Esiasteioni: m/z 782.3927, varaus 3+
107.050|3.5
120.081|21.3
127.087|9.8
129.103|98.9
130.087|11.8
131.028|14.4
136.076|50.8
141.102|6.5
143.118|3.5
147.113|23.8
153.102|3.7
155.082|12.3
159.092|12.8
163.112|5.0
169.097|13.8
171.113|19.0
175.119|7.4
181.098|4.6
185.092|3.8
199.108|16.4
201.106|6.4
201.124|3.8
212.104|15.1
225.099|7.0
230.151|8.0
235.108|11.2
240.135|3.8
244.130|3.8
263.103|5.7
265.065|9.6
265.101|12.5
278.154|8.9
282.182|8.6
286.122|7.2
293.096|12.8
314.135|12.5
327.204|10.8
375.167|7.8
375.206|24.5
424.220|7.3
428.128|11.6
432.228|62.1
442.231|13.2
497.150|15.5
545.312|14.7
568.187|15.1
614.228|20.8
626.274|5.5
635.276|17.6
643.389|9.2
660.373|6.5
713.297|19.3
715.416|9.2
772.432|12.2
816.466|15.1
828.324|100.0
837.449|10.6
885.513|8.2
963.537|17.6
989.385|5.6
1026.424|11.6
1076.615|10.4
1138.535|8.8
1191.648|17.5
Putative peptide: M(ox)YYS(-h2o)AVDPTKDIFTGLIGPMK (0.45); else M(ox)YYSAVD(-h2o)PTKDIFTGLIGPMK (0.10); else something unlisted (0.45)
Same sequence; the site is what is uncertain.
Annotation (first sequence):
ion	m/z
imm(F)	120.081
GP-CO internal	127.087
y1-H2O	129.103
y1-NH3	130.087
imm(Y)	136.076
AV-CO internal	143.118
y1	147.113
GP internal	155.082
AV internal	171.113
PT-H2O internal	181.098
PT internal	199.108
TK internal	230.151
S(-h2o)AV internal	240.135
KD internal	244.130
y2	278.154
GPM internal	286.122
b2-H2O	293.096
DPT internal	314.135
PTK internal	327.204
y3	375.206
y4	432.228
DPTK internal	442.231
y5	545.312
b5	614.228
b11-H2O++	626.274
b11++	635.276
y12++	660.373
b6	713.297
y7	715.416
y8	816.466
b7	828.324
y9	963.537
b9	1026.424
y10	1076.615
y11	1191.648

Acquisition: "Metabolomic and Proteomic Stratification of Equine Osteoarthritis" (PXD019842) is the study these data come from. The sample was obtained from Equus caballus. Conditions of this sample: material: synovial fluid; extract: native (no depletion). The digesting enzyme was trypsin. Spectra were acquired on Q Exactive.